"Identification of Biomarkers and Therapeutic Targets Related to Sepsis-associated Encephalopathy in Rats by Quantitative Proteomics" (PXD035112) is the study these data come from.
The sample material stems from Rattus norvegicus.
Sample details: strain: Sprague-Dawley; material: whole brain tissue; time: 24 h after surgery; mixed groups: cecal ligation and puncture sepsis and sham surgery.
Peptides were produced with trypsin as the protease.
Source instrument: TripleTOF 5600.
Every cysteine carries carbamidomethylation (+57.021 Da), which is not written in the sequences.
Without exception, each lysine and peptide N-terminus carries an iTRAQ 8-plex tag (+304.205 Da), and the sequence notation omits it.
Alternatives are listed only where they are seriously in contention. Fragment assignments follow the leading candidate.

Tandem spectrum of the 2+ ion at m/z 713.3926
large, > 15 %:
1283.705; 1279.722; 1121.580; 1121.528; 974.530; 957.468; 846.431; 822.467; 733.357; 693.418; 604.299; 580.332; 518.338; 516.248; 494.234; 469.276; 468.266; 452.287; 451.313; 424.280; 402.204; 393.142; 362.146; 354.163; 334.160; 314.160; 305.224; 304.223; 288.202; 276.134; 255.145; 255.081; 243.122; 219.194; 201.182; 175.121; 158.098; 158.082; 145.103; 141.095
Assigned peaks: y2-NH3 (255.145); b1 (452.287); y1 (175.121); y7 (846.431); y6 (733.357); b4 (822.467); b2 (580.332); b3 (693.418); y4-NH3 (516.248); y3-NH3 (402.204); y8-NH3 (957.468); a1 (424.280)
Proposed sequence: FQIEANFPR
Posterior probability: 99%
Competing matches: n/a
Modifications: only the fixed ones
Precursor mass error: -0.9 ppm
Share of listed intensity explained: 29%
Bond coverage: 5 of 8
Order not fixed by the main ion series: A5-P8